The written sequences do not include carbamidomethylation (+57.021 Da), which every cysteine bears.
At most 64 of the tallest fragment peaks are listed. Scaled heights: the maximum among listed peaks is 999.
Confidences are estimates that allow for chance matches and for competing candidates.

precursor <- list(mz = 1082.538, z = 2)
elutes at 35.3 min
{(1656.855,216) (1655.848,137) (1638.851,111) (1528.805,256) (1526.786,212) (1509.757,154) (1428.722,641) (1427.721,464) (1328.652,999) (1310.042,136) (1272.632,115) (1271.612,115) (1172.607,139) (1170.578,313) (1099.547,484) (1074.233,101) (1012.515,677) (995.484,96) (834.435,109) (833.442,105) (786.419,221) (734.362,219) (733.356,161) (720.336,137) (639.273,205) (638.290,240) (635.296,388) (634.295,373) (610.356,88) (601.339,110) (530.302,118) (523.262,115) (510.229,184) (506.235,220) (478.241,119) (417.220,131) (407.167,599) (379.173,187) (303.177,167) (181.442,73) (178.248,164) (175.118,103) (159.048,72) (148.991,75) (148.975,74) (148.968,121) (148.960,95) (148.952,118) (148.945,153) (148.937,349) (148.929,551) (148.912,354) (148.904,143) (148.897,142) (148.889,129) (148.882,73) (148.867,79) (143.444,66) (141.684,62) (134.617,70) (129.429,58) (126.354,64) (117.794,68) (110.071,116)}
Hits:
#1 (ac)-SGSHVQVVGTASPEGGAALNQR (low, 45%)
Peak annotations:
ion	m/z
y(1)	175.118
y(2)	303.177
y(3)	417.220
y(4)	530.302
y(5)	601.339
y(8)	786.419
y(10)	1012.515
y(11)	1099.547
y(12)	1170.578
y(14)	1328.652
y(15)	1427.721
y(16)	1526.786
b(5)	510.229
b(6)	638.290
b(21)(2+)	995.484
y(16)-17	1509.757
b(7)-17	720.336
immonium H	110.071
y(15) iso1	1428.722

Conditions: Derived from Prevotella intermedia ATCC 25611 = DSM 20706. Conditions of this sample: strain: ATCC 25611. Protein cleavage by trypsin. Instrument: Orbitrap Fusion Lumos.